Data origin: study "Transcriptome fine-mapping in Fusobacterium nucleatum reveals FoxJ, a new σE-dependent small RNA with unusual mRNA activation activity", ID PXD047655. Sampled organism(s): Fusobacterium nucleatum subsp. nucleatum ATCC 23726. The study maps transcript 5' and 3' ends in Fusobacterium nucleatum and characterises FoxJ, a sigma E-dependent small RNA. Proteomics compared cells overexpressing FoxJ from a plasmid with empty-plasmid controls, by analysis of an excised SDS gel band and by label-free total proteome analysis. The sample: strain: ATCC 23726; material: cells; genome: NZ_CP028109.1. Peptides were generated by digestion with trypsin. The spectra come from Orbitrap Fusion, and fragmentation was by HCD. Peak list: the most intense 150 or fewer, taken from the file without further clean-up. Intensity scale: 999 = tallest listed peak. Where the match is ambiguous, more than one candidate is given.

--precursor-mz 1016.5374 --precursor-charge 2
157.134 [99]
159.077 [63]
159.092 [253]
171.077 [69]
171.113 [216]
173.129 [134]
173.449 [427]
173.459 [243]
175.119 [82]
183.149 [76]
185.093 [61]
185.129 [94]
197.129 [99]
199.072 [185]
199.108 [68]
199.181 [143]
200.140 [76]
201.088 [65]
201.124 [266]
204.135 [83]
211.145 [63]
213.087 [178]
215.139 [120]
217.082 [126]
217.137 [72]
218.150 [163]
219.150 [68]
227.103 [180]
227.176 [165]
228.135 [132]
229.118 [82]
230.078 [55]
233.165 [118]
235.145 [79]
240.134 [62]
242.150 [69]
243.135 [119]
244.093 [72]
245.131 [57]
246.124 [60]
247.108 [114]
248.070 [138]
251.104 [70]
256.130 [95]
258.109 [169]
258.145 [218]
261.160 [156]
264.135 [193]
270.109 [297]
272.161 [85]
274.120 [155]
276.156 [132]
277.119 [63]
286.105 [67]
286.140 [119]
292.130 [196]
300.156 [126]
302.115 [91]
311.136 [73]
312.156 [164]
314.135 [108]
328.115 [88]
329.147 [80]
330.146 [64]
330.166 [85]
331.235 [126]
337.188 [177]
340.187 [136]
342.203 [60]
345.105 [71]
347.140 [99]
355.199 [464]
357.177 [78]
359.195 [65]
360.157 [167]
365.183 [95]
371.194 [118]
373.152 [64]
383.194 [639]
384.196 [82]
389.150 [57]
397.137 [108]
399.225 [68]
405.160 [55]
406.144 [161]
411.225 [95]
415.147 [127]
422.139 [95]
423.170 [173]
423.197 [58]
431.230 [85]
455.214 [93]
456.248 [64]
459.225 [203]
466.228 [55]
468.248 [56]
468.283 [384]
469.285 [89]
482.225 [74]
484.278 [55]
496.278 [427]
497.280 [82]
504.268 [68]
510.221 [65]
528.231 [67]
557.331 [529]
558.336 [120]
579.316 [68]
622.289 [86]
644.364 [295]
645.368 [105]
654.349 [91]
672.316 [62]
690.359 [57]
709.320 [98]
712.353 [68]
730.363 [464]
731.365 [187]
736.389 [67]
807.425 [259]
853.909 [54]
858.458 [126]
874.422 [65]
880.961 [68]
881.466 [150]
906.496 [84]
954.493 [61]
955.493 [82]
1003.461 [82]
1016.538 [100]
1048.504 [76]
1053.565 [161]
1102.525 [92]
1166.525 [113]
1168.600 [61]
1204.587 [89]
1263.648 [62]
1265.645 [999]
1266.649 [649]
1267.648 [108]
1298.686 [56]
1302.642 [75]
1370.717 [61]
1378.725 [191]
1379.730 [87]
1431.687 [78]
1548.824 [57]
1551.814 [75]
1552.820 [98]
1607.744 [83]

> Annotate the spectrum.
{"218.150": "y2", "331.235": "y3", "557.331": "y5", "644.364": "y6", "807.425": "y7", "906.496": "y8", "1053.565": "y9", "1168.600": "y10", "1265.645": "y11", "1378.725": "y12", "1548.824": "y14", "880.961": "y16²⁺", "171.113": "b2", "272.161": "b3", "654.349": "b7", "200.140": "y2-H2O", "201.124": "y2-NH3", "466.228": "b5-H2O", "1016.538": "parent²⁺", "270.109": "int(PDG)", "286.140": "int(DGI)", "314.135": "int(TPD)", "340.187": "int(PEI)", "360.157": "int(PDF)", "383.194": "int(PDGI)", "399.225": "int(DGII)", "411.225": "int(PEIA)", "459.225": "int(PDFV)", "496.278": "int(PDGII)", "622.289": "int(PDFVY)", "709.320": "int(PDFVYS)", "384.196": "int(PDGI) M+1", "497.280": "int(PDGII) M+1", "558.336": "y5 M+1", "645.368": "y6 M+1", "1266.649": "y11 M+1", "1267.648": "y11 M+2", "1379.730": "y12 M+1"}

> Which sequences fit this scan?
  GITPDGIIPDFVYSPEIAK (confident)

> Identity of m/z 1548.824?
Identity of m/z 1548.824: y14 - the last 14 residues (GIIPDFVYSPEIAK), charge 1+.

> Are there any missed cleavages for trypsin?
Missed sites: 0.